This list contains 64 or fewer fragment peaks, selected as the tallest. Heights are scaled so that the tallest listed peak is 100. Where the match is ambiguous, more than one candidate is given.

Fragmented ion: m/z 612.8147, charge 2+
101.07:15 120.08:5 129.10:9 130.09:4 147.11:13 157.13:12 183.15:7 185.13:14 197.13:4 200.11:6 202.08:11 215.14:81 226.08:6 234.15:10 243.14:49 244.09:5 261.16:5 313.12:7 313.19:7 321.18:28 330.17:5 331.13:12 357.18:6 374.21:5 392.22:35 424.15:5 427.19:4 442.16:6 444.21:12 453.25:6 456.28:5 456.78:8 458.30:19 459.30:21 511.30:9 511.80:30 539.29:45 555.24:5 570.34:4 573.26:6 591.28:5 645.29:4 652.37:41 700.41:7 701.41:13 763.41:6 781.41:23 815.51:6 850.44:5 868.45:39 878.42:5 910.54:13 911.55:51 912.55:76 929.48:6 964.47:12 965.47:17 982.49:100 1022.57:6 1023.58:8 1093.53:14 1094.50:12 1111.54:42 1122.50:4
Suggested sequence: IENSELFASSK
Confidence in the match: firm
Other possibilities: none close
Intensity explained: 64%; Cleavages seen: 10 of 10; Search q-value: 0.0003; Precursor neutral mass: 1223.615 Da; Order not fixed by the main ion series: none
Annotation:
120.08 → Imm-F
129.10 → y1-H2O
130.09 → y1-NH3
147.11 → y1
202.08 → NS internal
215.14 → a2
226.08 → EN-H2O internal
234.15 → y2
243.14 → b2
244.09 → EN internal
261.16 → LF internal
313.12 → ENS-H2O internal
321.18 → y3
330.17 → SEL internal
331.13 → ENS internal
357.18 → b3
374.21 → y4-H2O
392.22 → y4
427.19 → b4-NH3
444.21 → b4
539.29 → y5
555.24 → b5-H2O
573.26 → b5
652.37 → y6
763.41 → y7-H2O
781.41 → y7
850.44 → y8-H2O
868.45 → y8
964.47 → y9-H2O
965.47 → y9-NH3
982.49 → y9
1093.53 → y10-H2O
1094.50 → y10-NH3
1111.54 → y10

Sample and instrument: The digest was prepared with trypsin. Peptides were fragmented with HCD and the spectra were recorded on Orbitrap Fusion Lumos.